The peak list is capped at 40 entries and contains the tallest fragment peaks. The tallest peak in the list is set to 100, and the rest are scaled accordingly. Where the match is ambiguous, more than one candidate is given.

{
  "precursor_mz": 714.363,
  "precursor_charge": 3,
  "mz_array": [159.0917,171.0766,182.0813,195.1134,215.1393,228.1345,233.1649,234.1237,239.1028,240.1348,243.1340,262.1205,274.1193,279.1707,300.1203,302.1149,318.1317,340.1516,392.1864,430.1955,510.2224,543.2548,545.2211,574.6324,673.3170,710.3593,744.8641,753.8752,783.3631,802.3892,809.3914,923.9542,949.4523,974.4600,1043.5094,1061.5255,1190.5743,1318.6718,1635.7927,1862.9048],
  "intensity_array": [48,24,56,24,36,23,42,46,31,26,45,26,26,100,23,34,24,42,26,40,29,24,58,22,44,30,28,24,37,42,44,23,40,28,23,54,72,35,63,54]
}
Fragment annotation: {"y2 +FL": 279.17, "b4": 430.20, "b5 +D": 545.22, "b6 +K": 673.32, "b9 +QFI": 1061.53, "b10 +E": 1190.57, "b11 +K": 1318.67, "b12++ +T": 710.36, "b13++ +S": 753.88, "b14 +E": 1635.79, "b16 +IN": 1862.90, "b7-H2O": 783.36, "b7-H2O++": 392.19, "b9-H2O": 1043.51, "b13-H2O++": 744.86, "b14-H2O++": 809.39, "IE-CO internal": 215.14, "IN internal": 228.13, "NF-CO internal": 234.12, "IE internal": 243.13, "NF internal": 262.12, "TSE-H2O internal": 300.12, "TSE internal": 318.13}
Interpretation: KDGEDKQFIEKTSEINFL
Estimated confidence: very strong, 99%
Lower-ranked matches: none
Modified residues: none
Source protein: Putative thiosulfate sulfurtransferase mpst-1 (mpst-1, O17730)
Location: 192-209
Species: Caenorhabditis elegans
Stretches of unproven order: K1-E4, Q7-I9, I15-N16, F17-L18

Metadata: Taxonomy: Caenorhabditis elegans. Peptides were produced with chymotrypsin as the protease.